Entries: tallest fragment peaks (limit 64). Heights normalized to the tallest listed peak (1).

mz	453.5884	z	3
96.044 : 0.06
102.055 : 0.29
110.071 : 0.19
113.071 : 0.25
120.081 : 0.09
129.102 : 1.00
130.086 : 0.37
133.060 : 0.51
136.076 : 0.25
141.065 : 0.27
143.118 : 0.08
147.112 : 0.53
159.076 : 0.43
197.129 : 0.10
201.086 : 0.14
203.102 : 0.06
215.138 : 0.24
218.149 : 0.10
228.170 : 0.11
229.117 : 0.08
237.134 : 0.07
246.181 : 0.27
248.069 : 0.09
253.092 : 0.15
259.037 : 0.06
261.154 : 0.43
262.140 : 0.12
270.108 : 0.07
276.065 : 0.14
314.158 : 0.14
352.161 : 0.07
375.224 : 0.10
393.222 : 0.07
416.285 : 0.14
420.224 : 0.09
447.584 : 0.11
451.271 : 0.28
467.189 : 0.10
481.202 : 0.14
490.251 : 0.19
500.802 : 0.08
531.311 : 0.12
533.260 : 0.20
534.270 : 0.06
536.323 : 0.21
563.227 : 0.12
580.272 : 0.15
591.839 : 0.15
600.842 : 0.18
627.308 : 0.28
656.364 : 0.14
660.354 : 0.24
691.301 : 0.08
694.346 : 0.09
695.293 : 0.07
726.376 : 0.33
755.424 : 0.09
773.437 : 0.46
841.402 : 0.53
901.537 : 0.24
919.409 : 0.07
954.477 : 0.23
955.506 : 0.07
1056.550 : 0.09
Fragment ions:
y1 +K 147.11
y2 +V 246.18
y4 +AV 416.29
y5 +D 531.31
y6 +E 660.35
y7 +L 773.44
y8 +K 901.54
y8++ 451.27
y9++ +V 500.80
y10++ +A 536.32
y11++ +E 600.84
b2 +GT 159.08
y1-H2O 129.10
y1-NH3 130.09
y2-H2O 228.17
y7-H2O 755.42
y11-H2O++ 591.84
b2-H2O 141.07
b3-H2O 270.11
parent-H2O+++ 447.58
immonium E 102.06
Possible identities:
- GTEAVKLEDAVVK, almost certain
PTMs: none | Theoretical neutral mass: 1357.7453 Da | Bonds covered: 10 of 12 | From protein: glycine--tRNA ligase (SMACR_08842, A0A8S8ZGD1) | Residues: 217-229 | Species: Sordaria macrospora
Probably mixed in: DC(cam)EIDVHDIDK (3+, m/z 453.53): y2 262.14, b2 276.07, y3 375.22, y4 490.25, y5 627.31, y6 726.38, y7 841.40

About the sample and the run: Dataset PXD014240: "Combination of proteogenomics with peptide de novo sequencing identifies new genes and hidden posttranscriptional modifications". Species sampled: Sordaria macrospora. Recorded for this sample: strain: R19027 (wild type); genotype: wild type; genome: PRJNA391581; material: mycelium; time: 7 days; medium: BMM liquid medium; method: trypsin digestion, pH 8. The proteins were cleaved with trypsin.